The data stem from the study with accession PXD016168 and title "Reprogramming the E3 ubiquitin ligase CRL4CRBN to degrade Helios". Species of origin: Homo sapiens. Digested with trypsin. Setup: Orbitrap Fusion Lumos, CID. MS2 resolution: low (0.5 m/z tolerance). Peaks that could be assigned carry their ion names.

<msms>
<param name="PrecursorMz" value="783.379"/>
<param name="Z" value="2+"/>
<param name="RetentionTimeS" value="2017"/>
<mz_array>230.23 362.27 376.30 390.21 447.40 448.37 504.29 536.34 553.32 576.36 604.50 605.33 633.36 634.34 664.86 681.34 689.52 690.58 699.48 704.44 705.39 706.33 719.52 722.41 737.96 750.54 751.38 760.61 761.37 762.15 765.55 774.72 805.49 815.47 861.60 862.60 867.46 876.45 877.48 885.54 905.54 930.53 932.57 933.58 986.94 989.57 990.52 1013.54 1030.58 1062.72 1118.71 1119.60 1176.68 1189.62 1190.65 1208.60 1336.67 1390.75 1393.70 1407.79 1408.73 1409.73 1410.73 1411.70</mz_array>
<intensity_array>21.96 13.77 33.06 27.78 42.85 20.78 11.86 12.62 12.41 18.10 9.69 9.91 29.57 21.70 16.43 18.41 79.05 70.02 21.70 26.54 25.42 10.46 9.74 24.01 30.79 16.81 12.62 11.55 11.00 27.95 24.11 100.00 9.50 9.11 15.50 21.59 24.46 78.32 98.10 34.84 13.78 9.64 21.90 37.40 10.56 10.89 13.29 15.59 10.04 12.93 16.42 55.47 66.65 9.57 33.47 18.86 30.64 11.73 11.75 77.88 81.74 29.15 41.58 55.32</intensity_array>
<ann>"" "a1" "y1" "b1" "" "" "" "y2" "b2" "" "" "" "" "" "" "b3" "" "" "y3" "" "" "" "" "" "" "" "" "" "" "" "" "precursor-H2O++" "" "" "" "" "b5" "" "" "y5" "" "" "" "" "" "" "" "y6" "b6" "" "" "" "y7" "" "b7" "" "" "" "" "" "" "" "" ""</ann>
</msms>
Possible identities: {"[+229.1629]-C[+57.0215]YQGEYC[+57.0215]K[+229.1629]": "99%"}
Mods: a TMT 6/10/11-plex tag on the N-terminus, carbamidomethylation on C1, carbamidomethylation on C7 and a TMT 6/10/11-plex tag on K8
Chemical formula: C62[13C]8H106N14[15N]2O20S2
Monoisotopic mass: 1564.7420 Da
Cleavages seen: 6 of 7
Source protein: Zinc finger CCCH domain-containing protein 8 (ZC3H8, Q8N5P1)
Organism: Homo sapiens